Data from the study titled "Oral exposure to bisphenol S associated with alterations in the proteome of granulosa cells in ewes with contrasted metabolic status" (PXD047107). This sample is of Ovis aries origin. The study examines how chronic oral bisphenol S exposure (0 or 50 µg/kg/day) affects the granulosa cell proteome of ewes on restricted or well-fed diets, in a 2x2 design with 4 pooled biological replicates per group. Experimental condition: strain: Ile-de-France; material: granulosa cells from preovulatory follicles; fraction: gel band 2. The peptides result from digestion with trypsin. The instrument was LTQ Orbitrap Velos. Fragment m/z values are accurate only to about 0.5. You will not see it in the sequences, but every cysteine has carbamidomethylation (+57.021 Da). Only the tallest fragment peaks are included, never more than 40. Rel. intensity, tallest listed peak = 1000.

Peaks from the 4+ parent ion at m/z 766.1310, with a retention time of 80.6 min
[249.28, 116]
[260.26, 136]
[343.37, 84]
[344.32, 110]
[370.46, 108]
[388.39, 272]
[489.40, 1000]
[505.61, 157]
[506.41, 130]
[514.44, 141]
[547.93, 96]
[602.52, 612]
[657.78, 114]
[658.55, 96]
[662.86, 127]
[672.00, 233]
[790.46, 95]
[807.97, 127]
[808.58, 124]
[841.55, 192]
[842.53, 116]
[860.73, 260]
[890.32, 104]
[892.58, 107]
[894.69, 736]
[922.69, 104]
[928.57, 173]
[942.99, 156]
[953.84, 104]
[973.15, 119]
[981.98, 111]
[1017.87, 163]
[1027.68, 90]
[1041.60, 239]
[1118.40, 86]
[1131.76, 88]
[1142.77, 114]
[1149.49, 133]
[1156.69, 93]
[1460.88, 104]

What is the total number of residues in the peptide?
Length: 27 residues.

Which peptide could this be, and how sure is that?
1. SVEDLRNNVESVSQTSSSTFEYITQLK | 0.99

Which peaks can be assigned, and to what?
y4 at 489.40, y7 at 894.69, y5 at 602.52, y3 at 388.39, y15++ at 860.73, y8 at 1041.60, b12++ at 672.00, b8 at 928.57, b9++ at 514.44, y2 at 260.26, b21++ at 1149.49, y14-H2O++ at 807.97, y9 at 1142.77, y17++ at 953.84, b10 at 1156.69, b9 at 1027.68

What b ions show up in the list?
b8, b9, b10, b12 and b21.

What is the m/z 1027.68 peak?
mz=1027.68; ion=b9; description=the first 9 residues (SVEDLRNNV), charge 1+